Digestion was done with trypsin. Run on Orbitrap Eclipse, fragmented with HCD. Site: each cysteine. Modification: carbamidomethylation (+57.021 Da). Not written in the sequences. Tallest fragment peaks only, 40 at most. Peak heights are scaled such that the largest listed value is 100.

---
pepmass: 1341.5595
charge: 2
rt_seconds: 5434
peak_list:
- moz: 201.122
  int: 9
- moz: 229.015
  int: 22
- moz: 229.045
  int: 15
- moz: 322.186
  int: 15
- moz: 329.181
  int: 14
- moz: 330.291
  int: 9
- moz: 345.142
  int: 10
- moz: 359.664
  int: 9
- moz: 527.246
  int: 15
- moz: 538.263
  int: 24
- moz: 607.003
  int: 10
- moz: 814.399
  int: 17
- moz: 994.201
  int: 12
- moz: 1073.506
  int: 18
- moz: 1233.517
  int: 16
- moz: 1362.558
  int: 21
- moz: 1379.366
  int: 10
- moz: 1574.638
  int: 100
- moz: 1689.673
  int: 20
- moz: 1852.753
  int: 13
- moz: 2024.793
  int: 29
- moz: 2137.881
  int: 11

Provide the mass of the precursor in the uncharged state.
A neutral mass of 2681.104 Da follows from (m/z − 1.00728) × 2.

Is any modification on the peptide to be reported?
No reportable modification.

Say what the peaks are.
201.122 = b(2), 322.186 = y(2), 329.181 = b(3), 345.142 = internal QSE, 527.246 = b(5)-H2O, 538.263 = y(4), 814.399 = y(6), 1073.506 = y(9), 1233.517 = y(10), 1362.558 = y(11), 1574.638 = y(13), 1689.673 = y(14), 1852.753 = y(15), 2024.793 = y(17), 2137.881 = y(18)

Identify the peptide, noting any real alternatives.
TVQSELGDYDPDECGSDYISEFR
Probability: 99%

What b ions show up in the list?
b2 and b3.

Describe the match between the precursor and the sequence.
The error is -1.1 ppm relative to the theoretical m/z of 1341.5610.

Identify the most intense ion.
At m/z 1574.638 the ion is y(13), which denotes the last 13 residues (PDECGSDYISEFR), charge 1+.

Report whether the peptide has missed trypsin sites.
Zero missed sites.